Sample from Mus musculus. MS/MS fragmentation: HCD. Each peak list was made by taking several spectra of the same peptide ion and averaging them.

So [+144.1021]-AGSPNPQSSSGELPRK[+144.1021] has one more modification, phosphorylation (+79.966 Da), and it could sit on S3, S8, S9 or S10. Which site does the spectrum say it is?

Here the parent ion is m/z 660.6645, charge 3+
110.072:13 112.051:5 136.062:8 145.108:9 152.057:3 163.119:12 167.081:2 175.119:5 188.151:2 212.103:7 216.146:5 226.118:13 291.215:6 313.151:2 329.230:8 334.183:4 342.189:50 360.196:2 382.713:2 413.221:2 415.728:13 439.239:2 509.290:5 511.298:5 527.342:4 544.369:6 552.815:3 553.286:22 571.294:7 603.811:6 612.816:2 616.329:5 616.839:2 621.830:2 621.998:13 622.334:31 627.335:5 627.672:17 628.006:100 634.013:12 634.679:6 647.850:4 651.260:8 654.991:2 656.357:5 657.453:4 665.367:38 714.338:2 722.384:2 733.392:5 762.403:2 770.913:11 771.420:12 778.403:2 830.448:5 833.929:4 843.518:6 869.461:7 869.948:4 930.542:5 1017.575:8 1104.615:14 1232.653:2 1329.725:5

The ions y11²⁺ at 665.367, y13²⁺ at 770.913 and y9 at 1104.615 fit S3 and not S8. On the basis of y11²⁺ at 665.367, y13²⁺ at 770.913 and y9 at 1104.615, the site that fits is S3, not S9. The evidence from y11²⁺ at 665.367, y13²⁺ at 770.913 and y9 at 1104.615 fits S3 and not S10. Modified at S3: [+144.1021]-AGS[+79.9663]PNPQSSSGELPRK[+144.1021].

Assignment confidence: 99%
Fragment annotation: parent-H3PO4³⁺ 628.006, b3-H3PO4 342.189, y11²⁺ 665.367, b5-H3PO4 553.286, y9 1104.615, internal-PQ 226.118, y13²⁺ iso1 771.420, y13²⁺ 770.913, cleaved tag 145.108, b5 651.260, y4²⁺ 329.230, y8 1017.575, internal-PN 212.103, y1 291.215, y3 544.369, y6 843.518, y11-H2O²⁺ 656.357, y7 930.542, y11 1329.725, b1 216.146, y8²⁺ 509.290, y3-NH3 527.342, y15-H3PO4²⁺ 833.929, y4 657.453, y9²⁺ 552.815, b4-H3PO4 439.239, y10²⁺ 616.839, a1 188.151, y13-NH3²⁺ 762.403, internal-PQS 313.151, parent-NH3³⁺ 654.991, b7-H3PO4 778.403, y10 1232.653, y12²⁺ 722.384